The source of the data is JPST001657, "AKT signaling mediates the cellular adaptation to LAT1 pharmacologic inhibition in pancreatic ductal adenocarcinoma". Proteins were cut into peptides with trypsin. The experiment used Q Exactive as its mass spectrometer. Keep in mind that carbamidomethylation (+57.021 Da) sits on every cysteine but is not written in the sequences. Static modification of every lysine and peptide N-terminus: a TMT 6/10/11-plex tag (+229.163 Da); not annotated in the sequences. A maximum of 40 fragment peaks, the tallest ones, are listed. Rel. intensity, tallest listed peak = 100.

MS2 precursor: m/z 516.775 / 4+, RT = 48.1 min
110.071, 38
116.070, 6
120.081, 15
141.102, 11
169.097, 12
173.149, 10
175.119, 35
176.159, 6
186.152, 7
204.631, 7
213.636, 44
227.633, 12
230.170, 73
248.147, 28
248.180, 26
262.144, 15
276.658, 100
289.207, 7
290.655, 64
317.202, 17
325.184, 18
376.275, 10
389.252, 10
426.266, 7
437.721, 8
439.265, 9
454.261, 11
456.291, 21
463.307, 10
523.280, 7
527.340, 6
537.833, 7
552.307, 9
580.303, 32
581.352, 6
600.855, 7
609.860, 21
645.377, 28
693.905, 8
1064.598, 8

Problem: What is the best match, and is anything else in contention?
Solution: SHS[+79.9663]GPAGSFNKPAIR (high, 99%)

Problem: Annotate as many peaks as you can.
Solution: immonium H at 110.071, immonium F at 120.081, int PA-CO at 141.102, int PA at 169.097, y1 at 175.119, b2 2+ at 227.633, cleaved tag at 230.170, b3-H3PO4 2+ at 262.144, a1 at 289.207, b4-H3PO4 2+ at 290.655, b1 at 317.202, a2 at 426.266, y4-NH3 at 439.265, b2 at 454.261, y4 at 456.291, b3-H3PO4 at 523.280, y7 2+ at 537.833, b4-H3PO4 at 580.303, y8 2+ at 581.352, y9-H2O 2+ at 600.855, y9 2+ at 609.860, y10 2+ at 645.377, y11 2+ at 693.905

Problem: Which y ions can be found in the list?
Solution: y1, y4, y7, y8, y9, y10 and y11.